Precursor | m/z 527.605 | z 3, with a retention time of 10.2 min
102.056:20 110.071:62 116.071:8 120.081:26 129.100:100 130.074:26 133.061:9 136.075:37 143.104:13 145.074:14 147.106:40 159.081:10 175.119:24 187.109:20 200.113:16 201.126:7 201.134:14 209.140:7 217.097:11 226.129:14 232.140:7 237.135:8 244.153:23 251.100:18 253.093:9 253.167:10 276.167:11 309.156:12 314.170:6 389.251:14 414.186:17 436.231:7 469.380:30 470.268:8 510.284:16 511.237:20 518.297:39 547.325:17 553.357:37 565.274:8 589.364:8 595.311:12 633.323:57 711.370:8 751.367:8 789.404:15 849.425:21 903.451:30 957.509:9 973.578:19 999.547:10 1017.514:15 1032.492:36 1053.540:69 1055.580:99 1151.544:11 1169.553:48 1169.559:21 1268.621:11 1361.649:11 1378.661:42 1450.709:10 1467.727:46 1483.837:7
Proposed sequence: LAQVHENGVDEITR 99%
Modifications: none | Molecular formula: C66H109N21O24 | Calculated mass: 1579.7954 Da | Explained intensity: 37% | Bonds covered: 12 of 13 | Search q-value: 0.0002 | Observed mass: 1579.793 Da | Residues the ladder does not order: A2-Q3
Peak identities:
102.06  E immonium
110.07  H immonium
130.07  y2-NH3++
175.12  y1
276.17  y2
389.25  y3
436.23  AQVH internal
518.30  y4
633.32  y5
789.40  y7
849.43  b8
903.45  y8
1032.49  y9
1151.54  y10-H2O
1169.55  y10
1268.62  y11
1378.66  y12-H2O
1450.71  y13-NH3
1467.73  y13

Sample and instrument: Cleavage enzyme: trypsin.